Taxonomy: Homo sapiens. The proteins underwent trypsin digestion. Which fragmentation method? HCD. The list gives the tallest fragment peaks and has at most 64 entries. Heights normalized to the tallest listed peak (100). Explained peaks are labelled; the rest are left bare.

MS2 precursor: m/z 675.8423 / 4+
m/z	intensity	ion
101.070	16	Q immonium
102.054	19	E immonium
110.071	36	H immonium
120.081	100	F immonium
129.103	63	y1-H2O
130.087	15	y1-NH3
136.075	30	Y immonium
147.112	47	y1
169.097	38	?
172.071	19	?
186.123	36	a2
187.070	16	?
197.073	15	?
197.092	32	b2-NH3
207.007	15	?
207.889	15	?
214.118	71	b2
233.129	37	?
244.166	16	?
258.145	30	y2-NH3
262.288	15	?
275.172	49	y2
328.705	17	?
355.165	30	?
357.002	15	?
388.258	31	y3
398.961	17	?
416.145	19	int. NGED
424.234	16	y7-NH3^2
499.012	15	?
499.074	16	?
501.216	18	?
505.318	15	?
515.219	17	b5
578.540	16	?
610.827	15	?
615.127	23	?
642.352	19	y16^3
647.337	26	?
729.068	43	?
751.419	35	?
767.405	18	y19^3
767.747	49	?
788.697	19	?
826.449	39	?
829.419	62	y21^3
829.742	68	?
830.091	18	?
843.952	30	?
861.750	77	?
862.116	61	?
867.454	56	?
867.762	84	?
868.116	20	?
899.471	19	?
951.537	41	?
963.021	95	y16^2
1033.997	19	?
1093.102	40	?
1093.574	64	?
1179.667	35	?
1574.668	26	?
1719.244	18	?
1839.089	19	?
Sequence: VNGEDPYPHKFHVDISLTDFIQK at M+1
P(correct): 90%
Next best: n/a
Calculated monoisotopic mass: 2698.3391 Da; Matched intensity: 39%; Backbone bonds with an ion: 7 of 22; Protein match: Lysine--tRNA ligase (KARS1, Q15046); Residues: 89-111; Precursor neutral mass: 2699.340 Da (M+1 peak)